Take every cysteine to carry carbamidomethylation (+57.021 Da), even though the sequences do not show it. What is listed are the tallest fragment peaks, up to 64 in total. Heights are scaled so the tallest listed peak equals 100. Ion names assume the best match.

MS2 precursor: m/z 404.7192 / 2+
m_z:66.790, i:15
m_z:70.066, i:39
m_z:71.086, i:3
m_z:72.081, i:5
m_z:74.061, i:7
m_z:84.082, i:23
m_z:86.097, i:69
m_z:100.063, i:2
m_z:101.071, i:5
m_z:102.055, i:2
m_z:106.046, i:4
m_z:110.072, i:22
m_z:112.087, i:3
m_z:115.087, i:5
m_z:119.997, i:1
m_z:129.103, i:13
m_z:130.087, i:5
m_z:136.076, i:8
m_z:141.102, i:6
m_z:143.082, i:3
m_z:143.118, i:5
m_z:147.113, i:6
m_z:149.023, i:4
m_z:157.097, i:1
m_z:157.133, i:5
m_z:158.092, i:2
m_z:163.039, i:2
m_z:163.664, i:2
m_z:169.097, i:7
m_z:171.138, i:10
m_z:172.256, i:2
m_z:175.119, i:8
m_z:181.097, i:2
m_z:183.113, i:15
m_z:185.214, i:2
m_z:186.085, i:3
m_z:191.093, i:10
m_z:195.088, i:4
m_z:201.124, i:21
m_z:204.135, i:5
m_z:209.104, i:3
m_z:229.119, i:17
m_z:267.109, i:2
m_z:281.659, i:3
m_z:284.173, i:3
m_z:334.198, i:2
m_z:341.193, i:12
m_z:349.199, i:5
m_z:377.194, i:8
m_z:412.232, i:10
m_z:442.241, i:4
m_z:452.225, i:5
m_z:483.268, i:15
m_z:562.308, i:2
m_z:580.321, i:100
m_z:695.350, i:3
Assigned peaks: 580.32 -> y6; 86.10 -> imm L/I; 70.07 -> imm P; 84.08 -> imm K-NH3; 110.07 -> imm H; 201.12 -> a2; 229.12 -> b2; 483.27 -> y5; 129.10 -> y1-H2O; 341.19 -> y3; 412.23 -> y4; 377.19 -> PAAH internal; 169.10 -> PA internal; 141.10 -> PA-CO internal; 147.11 -> y1; 204.14 -> y2; 115.09 -> AA-CO internal; 130.09 -> y1-NH3; 195.09 -> HG internal; 695.35 -> y7; 143.08 -> AA internal; 209.10 -> AH internal
Leading candidate: LDPAAHGK (0.99)
Modifications: none | Elemental formula: C35H57N11O11 | Calculated monoisotopic mass: 807.4239 Da | Mass error: -0.1 ppm | Intensity explained: 72% | Bond coverage: 7 of 7 | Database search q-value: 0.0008 | Order taken from the database: none

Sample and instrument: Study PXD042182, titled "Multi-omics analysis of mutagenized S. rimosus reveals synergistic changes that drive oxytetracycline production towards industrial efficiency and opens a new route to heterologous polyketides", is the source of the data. Origin (species): Streptomyces rimosus subsp. rimosus. Sample conditions: material: cells. Enzymatic digestion was performed using trypsin. The mass spectrometer used for acquisition was Q Exactive HF. Peaks come from MaxQuant's processed lists, in which most multiply charged fragments are given as 1+.